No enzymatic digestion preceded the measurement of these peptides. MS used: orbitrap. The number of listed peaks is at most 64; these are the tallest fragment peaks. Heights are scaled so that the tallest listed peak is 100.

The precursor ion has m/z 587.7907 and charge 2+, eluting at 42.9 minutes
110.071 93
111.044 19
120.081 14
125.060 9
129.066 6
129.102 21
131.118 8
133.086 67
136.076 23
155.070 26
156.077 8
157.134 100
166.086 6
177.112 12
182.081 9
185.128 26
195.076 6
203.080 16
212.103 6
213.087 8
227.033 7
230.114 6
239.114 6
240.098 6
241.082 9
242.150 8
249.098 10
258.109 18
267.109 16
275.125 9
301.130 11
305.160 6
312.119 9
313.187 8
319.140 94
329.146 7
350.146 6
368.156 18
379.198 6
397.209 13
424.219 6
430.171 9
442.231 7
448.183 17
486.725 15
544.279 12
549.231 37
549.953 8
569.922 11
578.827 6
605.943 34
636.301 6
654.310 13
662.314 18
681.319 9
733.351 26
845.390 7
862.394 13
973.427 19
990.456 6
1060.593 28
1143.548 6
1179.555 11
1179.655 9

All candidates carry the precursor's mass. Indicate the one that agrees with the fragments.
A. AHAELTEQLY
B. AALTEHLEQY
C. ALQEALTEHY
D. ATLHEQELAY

C, sequence ALQEALTEHY. Matched b and y ions per candidate: 1 for A, 1 for B, 11 for C and 1 for D.

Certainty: very strong
Peak assignments:
mz,ion
110.071,H immonium
136.076,Y immonium
157.134,a2
182.081,y1
185.128,b2
230.114,int. QE-CO
239.114,int. EH-CO
240.098,int. QE-H2O
242.150,int. LQ
249.098,int. EH-H2O
258.109,int. QE
267.109,int. EH
301.130,y2-H2O
313.187,b3
319.140,y2
329.146,int. QEA
350.146,int. TEH-H2O
368.156,int. TEH
424.219,b4-H2O
430.171,y3-H2O
442.231,b4
448.183,y3
486.725,y8-H2O²⁺
549.231,y4
662.314,y5
733.351,y6
862.394,y7
973.427,y8-NH3
990.456,y8